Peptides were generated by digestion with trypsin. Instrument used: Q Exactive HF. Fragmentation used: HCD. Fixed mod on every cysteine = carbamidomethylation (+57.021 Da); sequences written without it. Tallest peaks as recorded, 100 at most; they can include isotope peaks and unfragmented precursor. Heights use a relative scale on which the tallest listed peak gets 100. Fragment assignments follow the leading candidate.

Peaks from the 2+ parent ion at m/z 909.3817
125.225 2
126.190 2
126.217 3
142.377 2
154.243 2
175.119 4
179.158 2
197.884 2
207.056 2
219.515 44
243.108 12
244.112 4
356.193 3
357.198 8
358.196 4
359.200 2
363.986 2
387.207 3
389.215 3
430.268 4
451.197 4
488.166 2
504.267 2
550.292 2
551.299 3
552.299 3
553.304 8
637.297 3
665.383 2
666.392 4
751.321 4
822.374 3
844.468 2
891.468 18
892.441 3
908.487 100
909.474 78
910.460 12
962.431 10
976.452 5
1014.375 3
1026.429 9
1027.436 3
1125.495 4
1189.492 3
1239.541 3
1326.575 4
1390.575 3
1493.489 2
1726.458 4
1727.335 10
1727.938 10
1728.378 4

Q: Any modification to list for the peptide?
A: Yes, as follows: oxidation on M10 and oxidation on M15.

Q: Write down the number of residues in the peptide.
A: Peptide length = 17 residues.

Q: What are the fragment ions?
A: y1 175.119, b3 243.108, b3 isotope 244.112, y3 451.197, y5 637.297, y7 822.374, y9-CH4SO 962.431, y9 1026.429, y9 isotope 1027.436, y10-CH4SO 1125.495, y10 1189.492, y11-CH4SO 1239.541, y12-CH4SO 1326.575, y12 1390.575

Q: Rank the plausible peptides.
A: GNAGQSNYGM[Oxidation]ANSVM[Oxidation]ER, confident

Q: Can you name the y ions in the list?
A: y1, y3, y5, y7, y9, y10 and y12.

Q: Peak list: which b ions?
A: b3.